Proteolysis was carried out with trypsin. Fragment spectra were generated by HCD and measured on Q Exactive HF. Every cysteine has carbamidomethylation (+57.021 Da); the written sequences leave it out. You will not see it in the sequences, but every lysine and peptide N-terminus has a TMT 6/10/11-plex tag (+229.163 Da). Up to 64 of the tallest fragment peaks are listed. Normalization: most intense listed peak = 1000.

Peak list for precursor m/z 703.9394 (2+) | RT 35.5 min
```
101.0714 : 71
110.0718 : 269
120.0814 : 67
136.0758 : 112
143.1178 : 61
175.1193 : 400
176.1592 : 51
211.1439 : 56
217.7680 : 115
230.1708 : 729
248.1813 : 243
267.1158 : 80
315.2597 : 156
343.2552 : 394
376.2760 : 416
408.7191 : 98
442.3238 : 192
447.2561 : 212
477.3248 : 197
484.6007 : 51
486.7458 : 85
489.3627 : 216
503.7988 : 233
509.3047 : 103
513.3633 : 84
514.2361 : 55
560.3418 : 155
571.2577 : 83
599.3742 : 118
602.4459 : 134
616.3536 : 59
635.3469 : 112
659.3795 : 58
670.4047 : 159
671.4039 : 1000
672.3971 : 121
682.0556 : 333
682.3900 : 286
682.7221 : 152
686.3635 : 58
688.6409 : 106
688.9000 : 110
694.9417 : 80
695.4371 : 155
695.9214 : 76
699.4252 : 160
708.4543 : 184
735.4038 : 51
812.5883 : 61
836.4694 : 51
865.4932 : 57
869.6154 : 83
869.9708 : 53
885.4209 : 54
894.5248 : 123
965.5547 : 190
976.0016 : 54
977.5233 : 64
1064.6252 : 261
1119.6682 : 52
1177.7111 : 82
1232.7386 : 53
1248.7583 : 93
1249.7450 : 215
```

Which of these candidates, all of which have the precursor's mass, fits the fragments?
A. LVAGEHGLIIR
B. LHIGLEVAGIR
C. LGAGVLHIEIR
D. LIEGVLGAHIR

Choice A, LVAGEHGLIIR. Number of matched b and y ions: 13 for A, 6 for B, 6 for C and 6 for D.

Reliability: almost certain, 99%
Peaks accounted for:
- y_1 +R, 175.1193
- y_6, 708.4543
- y_8 +GE, 894.5248
- y_9 +A, 965.5547
- y_10 +V, 1064.6252
- b_1 +L, 343.2552
- b_2 +V, 442.3238
- b_3 +A, 513.3633
- b_5 +GE, 699.4252
- b_7^2 +HG, 447.2561
- b_8^2 +L, 503.7988
- b_9 +I, 1119.6682
- b_9^2, 560.3418
- a_1, 315.2597
- H immonium, 110.0718
- cleaved tag, 230.1708